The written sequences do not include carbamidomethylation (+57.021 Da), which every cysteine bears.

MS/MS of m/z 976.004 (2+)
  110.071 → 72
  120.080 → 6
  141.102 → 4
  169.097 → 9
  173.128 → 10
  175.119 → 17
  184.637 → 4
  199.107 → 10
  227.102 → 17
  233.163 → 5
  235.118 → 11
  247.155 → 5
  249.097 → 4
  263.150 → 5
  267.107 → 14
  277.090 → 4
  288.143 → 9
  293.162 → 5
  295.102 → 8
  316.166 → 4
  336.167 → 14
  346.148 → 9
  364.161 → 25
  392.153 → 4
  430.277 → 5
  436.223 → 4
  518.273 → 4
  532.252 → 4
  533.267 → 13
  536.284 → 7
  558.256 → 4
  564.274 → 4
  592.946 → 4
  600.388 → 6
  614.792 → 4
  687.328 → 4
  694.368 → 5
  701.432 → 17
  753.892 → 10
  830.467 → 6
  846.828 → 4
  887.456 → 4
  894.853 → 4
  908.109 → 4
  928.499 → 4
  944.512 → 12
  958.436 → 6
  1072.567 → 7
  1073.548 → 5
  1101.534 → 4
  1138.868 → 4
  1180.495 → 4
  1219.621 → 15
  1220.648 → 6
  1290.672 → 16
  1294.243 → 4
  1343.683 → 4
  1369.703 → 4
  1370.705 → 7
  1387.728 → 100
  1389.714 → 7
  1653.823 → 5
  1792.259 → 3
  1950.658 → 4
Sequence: SLPEHPAFQNETGIAALR
Estimated confidence: very strong
PTMs: none | Formula: C86H135N25O27 | Theoretical neutral mass: 1949.9959 Da | Matched intensity: 72% | Neutral mass: 1949.993 Da
Matched peaks:
| m/z | ion |
|---|---|
| 110.071 | immonium H |
| 120.080 | immonium F |
| 141.102 | PA-CO internal |
| 169.097 | PA internal |
| 173.128 | a2 |
| 175.119 | y1 |
| 199.107 | PE-CO internal |
| 227.102 | PE internal |
| 235.118 | HP internal |
| 249.097 | EH-H2O internal |
| 267.107 | EH internal |
| 316.166 | PAF internal |
| 346.148 | PEH-H2O internal |
| 364.161 | PEH internal |
| 430.277 | y4 |
| 532.252 | PEHPA internal |
| 536.284 | a5 |
| 564.274 | b5 |
| 600.388 | y6 |
| 694.368 | y13^2+ |
| 701.432 | y7 |
| 753.892 | y14-H2O^2+ |
| 830.467 | y8 |
| 944.512 | y9 |
| 1072.567 | y10 |
| 1219.621 | y11 |
| 1290.672 | y12 |
| 1369.703 | y13-H2O |
| 1370.705 | y13-NH3 |
| 1387.728 | y13 |
| 1653.823 | y15 |

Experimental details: Experimental condition: run type: standard. Acquired with HCD fragmentation. Source: synthetic peptides.